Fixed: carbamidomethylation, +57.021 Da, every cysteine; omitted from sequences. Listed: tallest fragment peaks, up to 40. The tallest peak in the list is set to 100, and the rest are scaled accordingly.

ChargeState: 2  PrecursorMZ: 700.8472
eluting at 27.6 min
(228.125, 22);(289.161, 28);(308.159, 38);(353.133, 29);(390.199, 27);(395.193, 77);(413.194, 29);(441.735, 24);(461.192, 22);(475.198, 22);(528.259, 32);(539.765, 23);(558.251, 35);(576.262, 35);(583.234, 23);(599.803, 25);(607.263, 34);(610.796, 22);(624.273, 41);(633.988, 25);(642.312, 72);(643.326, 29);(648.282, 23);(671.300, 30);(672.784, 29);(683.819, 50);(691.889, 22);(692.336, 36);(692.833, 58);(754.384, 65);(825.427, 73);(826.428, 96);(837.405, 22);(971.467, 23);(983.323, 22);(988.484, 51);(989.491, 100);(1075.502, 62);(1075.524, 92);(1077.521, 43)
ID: DPISYALNHTNR [near certain]
Calculated mass: 1399.6844 Da; Neutral mass: 1399.680 Da
Identified fragments: y(2) 289.161, b(3)-H2O 308.159, y(3) 390.199, b(4)-H2O 395.193, b(4) 413.194, b(5)-H2O 558.251, b(5) 576.262, y(5)-NH3 624.273, y(11)++ 643.326, parent-NH3++ 692.336, parent-NH3++ isotope 692.833, y(6) 754.384, y(7) 825.427, y(8)-NH3 971.467, y(8) 988.484, y(9) 1075.524

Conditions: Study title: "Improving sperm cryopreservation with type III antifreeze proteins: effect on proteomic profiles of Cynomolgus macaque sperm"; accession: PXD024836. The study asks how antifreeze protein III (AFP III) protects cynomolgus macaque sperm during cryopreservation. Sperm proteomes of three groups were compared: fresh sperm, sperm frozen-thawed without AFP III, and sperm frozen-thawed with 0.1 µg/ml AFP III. Sample details: organism: Macaca fascicularis; material: sperm. Enzyme used for proteolysis: trypsin. Source instrument: timsTOF Pro.